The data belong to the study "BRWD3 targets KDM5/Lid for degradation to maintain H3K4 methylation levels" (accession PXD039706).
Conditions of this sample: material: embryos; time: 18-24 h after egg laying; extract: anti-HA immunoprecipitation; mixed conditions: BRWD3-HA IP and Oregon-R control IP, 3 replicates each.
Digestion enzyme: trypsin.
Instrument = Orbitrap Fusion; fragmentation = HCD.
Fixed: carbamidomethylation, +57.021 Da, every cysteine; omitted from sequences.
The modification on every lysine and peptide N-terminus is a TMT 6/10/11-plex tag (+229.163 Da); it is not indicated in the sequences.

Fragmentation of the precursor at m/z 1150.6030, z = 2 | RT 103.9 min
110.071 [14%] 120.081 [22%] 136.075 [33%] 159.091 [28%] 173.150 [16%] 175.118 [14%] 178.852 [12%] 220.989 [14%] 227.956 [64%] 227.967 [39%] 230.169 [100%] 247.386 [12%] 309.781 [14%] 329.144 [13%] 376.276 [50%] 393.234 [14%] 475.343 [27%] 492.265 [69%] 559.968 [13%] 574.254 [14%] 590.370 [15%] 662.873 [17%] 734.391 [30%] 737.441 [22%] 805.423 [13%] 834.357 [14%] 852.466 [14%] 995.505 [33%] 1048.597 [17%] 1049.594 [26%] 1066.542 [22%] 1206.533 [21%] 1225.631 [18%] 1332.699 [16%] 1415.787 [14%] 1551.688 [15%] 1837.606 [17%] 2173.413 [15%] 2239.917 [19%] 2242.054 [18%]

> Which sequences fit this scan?
1) FDIEFNAWPVDFDVK (confidence 99%)

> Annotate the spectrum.
y1+ (376.28), y2+ (475.34), y3+ (590.37), y4+ (737.44), y5+ (852.47), y7+ (1048.60), b2+ (492.27), b4+ (734.39), b6+ (995.51), b7+ (1066.54), internal PVDFD (574.25), imm(F) (120.08), imm(W) (159.09), cleaved tag (230.17)